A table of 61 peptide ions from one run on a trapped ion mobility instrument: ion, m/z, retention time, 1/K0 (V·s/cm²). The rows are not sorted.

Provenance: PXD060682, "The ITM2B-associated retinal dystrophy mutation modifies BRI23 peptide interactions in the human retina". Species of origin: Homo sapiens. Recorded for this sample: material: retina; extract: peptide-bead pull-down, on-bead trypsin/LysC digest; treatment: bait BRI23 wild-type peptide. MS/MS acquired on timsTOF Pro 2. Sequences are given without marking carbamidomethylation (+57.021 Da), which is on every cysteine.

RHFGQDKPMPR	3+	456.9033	6.0	0.781
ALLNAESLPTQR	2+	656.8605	24.3	0.980
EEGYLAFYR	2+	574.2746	29.7	0.896
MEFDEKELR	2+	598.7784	18.0	0.923
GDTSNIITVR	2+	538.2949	17.2	0.874
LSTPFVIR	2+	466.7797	30.1	0.811
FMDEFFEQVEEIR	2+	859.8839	42.0	1.082
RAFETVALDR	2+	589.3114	16.2	0.919
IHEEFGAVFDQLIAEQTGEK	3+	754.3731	41.3	0.927
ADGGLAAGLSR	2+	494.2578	15.4	0.834
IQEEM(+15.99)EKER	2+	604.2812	6.7	0.915
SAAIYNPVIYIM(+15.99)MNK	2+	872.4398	42.1	1.135
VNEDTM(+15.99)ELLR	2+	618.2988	24.3	0.928
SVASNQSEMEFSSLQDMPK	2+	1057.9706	31.3	1.195
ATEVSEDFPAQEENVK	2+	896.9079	19.3	1.095
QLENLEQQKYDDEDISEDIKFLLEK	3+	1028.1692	41.8	1.097
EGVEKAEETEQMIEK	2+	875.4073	15.9	1.105
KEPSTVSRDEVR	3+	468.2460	6.0	0.782
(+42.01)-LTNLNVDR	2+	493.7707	25.7	0.836
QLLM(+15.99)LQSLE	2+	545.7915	40.3	0.864
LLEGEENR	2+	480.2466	8.5	0.813
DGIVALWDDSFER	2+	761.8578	41.4	1.009
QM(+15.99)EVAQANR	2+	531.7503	8.0	0.839
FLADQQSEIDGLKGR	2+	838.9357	21.5	1.080
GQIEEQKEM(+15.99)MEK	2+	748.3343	10.6	1.013
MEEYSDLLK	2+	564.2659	26.1	0.904
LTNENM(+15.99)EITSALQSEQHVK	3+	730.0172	27.0	1.006
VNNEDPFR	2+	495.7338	14.1	0.820
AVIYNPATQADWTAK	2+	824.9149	27.7	1.066
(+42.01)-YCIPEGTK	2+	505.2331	24.9	0.860
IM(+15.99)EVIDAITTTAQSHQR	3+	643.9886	34.0	0.965
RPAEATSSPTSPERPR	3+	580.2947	6.3	0.844
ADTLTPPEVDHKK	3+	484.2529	10.8	0.752
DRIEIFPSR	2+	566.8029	22.7	0.885
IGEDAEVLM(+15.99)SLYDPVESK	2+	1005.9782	41.0	1.205
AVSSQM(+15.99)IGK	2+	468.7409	10.4	0.787
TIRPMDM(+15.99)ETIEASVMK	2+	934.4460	35.0	1.151
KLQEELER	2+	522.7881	9.3	0.870
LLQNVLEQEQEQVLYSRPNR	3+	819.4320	33.7	1.035
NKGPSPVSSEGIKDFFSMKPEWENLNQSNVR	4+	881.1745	36.5	1.047
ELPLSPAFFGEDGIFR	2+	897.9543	42.4	1.126
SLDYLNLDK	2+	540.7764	27.9	0.875
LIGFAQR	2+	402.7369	19.6	0.770
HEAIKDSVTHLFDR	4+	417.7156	23.4	0.784
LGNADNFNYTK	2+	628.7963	15.3	0.930
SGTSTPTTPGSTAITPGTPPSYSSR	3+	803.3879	20.1	0.949
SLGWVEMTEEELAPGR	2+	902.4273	39.8	1.109
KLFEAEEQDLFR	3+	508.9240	30.0	0.823
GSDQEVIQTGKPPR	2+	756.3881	10.6	1.044
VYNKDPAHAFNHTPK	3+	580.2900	9.3	0.883
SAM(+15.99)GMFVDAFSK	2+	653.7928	32.3	0.951
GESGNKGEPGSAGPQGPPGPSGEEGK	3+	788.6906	8.3	0.872
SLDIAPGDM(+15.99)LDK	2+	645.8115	30.7	0.953
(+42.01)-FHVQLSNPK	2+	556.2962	14.8	0.881
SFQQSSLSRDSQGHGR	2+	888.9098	10.1	1.134
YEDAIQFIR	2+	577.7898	30.4	0.908
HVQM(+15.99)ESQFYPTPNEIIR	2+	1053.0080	31.0	1.208
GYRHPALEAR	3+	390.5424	7.8	0.771
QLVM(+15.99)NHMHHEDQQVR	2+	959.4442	8.5	1.130
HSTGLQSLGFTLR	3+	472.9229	31.1	0.819
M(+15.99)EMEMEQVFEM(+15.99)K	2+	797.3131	36.5	1.056